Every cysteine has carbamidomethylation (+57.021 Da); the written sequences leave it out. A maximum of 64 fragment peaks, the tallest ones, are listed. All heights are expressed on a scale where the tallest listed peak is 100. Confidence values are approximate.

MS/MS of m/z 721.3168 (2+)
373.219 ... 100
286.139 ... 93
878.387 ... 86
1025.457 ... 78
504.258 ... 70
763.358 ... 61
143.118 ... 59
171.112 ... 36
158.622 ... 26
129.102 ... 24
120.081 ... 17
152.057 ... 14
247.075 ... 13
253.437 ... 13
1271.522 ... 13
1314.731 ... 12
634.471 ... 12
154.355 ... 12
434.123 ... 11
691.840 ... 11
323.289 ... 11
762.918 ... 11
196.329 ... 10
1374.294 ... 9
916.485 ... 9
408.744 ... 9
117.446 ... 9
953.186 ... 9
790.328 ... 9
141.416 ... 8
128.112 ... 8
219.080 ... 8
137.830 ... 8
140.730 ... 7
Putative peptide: GIDMFDCVMPTR
Confidence in the match: high, 99%
Monoisotopic mass: 1440.6200 Da | Error: -0.6 ppm | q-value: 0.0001 | Protein: Queuine tRNA-ribosyltransferase (tgt, P0A849) | Precursor neutral mass: 1440.619 Da | Order not shown by the fragments: G1-I2, C7-V8, P10-R12
Fragment ions:
- 373.219: y3
- 504.258: y4
- 763.358: y6
- 878.387: y7
- 1025.457: y8
- 1271.522: y10
- 171.112: b2
- 286.139: b3
- 143.118: a2
- 219.080: internal DM-CO
- 247.075: internal DM
- 120.081: F immonium

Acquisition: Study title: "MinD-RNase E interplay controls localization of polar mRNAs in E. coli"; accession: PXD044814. The sample was prepared from Escherichia coli. The sample: strain: chi1488 (minicell-producing); material: minicells (cell poles); extract: anti-GFP pull-down of MS2-GFP-bound RNA, on-bead tryptic digest. Digested with trypsin. The experiment used Q Exactive Plus as its mass spectrometer. The software merged each recognised isotope cluster into one peak at charge 1.